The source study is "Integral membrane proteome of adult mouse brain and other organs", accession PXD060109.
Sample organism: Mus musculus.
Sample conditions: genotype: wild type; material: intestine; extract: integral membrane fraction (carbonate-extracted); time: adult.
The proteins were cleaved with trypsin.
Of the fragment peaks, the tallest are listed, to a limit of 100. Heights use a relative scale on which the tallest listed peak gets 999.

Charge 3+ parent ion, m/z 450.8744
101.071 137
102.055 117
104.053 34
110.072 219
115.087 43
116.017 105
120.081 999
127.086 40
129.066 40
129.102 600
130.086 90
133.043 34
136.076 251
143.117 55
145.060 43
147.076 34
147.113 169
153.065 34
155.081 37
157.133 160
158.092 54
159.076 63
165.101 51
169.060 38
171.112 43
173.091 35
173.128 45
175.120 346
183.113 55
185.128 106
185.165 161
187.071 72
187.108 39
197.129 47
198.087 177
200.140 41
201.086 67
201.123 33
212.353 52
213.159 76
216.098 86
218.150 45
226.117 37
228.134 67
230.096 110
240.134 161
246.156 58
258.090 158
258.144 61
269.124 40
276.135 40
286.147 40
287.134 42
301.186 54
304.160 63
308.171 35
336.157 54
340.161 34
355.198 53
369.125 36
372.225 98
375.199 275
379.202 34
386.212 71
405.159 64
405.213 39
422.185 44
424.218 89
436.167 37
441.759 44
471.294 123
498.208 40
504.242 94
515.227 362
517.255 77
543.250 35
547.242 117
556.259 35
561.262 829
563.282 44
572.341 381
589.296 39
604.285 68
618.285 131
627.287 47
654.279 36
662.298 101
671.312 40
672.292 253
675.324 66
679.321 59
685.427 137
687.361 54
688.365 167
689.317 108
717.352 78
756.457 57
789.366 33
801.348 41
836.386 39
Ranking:
#1 KEPC[+57.0215]FQGEAER | confident, 99%
Modified residues: carbamidomethylation on C4
Monoisotopic mass: 1349.6034 Da
Mass error: -1.5 ppm
Matched intensity: 43%
From protein: CMP-N-acetylneuraminate-beta-galactosamide-alpha-2,3-sialyltransferase 4 (St3gal4, Q91Y74)
Location: 43-53
Species: Mus musculus
Neutral mass: 1349.601 Da
Peaks accounted for: 101.071 = imm(Q) | 102.055 = imm(E) | 120.081 = imm(F) | 133.043 = imm(C(cam)) | 158.092 = y1-17 | 175.120 = y1 | 240.134 = b2-18 | 258.144 = b2 | 286.147 = y2-18 | 287.134 = y2-17 | 304.160 = y2 | 336.157 = y6-18^2+ | 355.198 = b3 | 375.199 = y3 | 405.159 = internal PC[+57.0215]F | 436.167 = internal C[+57.0215]FQ | 498.208 = b4-17 | 504.242 = y4 | 515.227 = b4 | 543.250 = y5-18 | 547.242 = y9^2+ | 561.262 = y5 | 662.298 = b5 | 671.312 = y6-18 | 672.292 = y6-17 | 689.317 = y6 | 836.386 = y7
Probably co-isolated: GSAITGPVAK/2 at m/z 450.76, with 145.060 = b2 | 147.113 = y1 | 216.098 = b3 | 218.150 = y2 | 471.294 = y5 | 572.341 = y6 | 685.427 = y7 | 756.457 = y8